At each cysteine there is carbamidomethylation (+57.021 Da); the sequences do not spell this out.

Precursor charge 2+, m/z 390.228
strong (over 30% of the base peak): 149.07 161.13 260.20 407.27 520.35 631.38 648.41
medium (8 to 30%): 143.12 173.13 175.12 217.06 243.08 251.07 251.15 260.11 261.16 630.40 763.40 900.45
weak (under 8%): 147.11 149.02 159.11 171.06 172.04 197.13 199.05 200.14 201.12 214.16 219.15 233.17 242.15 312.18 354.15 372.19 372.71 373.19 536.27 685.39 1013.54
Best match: GMAIFLK
Posterior probability: 0.45
Alternatives: MGAIFLK 0.40
Marked peaks (top candidate):
y1: 147.11
b2-H2O: 171.06
b3: 260.11
y2: 260.20
b4: 373.19
y3: 407.27
y4: 520.35

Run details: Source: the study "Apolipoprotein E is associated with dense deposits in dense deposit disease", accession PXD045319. Derived from Homo sapiens. The sample: material: laser-microdissected glomeruli (FFPE kidney biopsy); clinical group: dense deposit disease. For digestion, trypsin was used.